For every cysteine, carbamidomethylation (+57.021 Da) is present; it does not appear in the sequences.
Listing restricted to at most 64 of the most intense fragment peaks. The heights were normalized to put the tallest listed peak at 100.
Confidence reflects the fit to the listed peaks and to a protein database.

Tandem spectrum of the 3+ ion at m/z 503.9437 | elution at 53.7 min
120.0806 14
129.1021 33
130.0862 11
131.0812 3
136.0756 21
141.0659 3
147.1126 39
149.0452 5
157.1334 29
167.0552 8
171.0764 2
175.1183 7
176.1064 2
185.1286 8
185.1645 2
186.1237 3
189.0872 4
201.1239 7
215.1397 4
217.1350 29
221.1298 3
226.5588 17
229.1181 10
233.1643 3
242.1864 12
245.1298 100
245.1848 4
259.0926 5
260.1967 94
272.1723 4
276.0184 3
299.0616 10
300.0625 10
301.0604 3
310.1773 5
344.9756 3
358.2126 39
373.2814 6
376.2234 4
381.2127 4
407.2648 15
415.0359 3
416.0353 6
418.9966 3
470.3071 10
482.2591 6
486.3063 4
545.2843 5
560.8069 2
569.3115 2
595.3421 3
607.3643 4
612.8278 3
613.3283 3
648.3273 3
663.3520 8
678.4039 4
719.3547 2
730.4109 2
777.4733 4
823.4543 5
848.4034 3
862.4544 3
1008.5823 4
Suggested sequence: ALTSEGKDLLTAYK
Probability: 99%
Elemental formula: C67H112N16O23 | Calculated monoisotopic mass: 1508.8086 Da | Mass error: +0.4 ppm | Explained intensity: 27% | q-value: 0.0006 | Protein match: PpiC domain-containing protein (CBS1_04910, A0ABX5QSI1) | Residues: 345-358 | Organism: Fervidobacterium changbaicum | Neutral mass: 1508.809 Da | Order not fixed by the main ion series: A1-L2, G6-K7, D8-L9
Annotation: y1-H2O 129.10, y1-NH3 130.09, Y immonium 136.08, y1 147.11, a2 157.13, b2 185.13, y2 310.18, y3 381.21, y4 482.26, y10²⁺ 569.31, y5 595.34, y11²⁺ 612.83, y11²⁺+i 613.33, y12²⁺ 663.35, y7 823.45, y9 1008.58

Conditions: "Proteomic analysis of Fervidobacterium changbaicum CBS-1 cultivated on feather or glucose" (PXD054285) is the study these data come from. The sample was prepared from Fervidobacterium changbaicum. The proteins had been digested by trypsin. Instrument = Orbitrap Exploris 480.